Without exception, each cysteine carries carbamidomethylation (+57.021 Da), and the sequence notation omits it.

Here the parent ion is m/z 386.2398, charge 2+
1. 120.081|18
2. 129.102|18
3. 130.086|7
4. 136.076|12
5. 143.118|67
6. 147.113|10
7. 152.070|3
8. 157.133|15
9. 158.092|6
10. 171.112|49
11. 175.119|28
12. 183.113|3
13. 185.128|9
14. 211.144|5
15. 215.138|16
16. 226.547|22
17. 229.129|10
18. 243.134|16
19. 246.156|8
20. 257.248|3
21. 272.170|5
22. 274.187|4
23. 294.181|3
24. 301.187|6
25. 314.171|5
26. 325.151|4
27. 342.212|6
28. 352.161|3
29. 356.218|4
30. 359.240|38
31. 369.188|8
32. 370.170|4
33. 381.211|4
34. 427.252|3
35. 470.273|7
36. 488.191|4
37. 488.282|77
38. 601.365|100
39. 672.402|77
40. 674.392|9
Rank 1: VAIELAR [0.99]
Calculated mass: 770.4650 Da | Precursor mass error: +0.0 ppm | Cleavages seen: 6 of 6 | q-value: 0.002 | From protein: CRISPR-associated protein, Cmr2 family (Ferpe_1536, H9UDL1) | Precursor neutral mass: 770.465 Da | Order taken from the database: none
Fragment ions: 143.118 is a2, 157.133 is internal AI-28, 158.092 is y1-17, 171.112 is b2, 175.119 is y1, 185.128 is internal AI, 215.138 is internal IE-28, 229.129 is y2-17, 243.134 is internal IE, 246.156 is y2, 301.187 is y5(2+), 314.171 is internal AIE, 342.212 is y3-17, 356.218 is internal IEL, 359.240 is y3, 427.252 is internal AIEL, 470.273 is y4-18, 488.282 is y4, 601.365 is y5, 672.402 is y6

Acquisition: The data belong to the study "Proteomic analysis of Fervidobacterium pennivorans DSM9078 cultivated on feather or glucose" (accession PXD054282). The sample under study is from Fervidobacterium pennivorans DSM 9078. Experimental condition: strain: DSM 9078; genome: CP003260. The proteins underwent trypsin digestion. For these measurements the instrument was Orbitrap Exploris 480.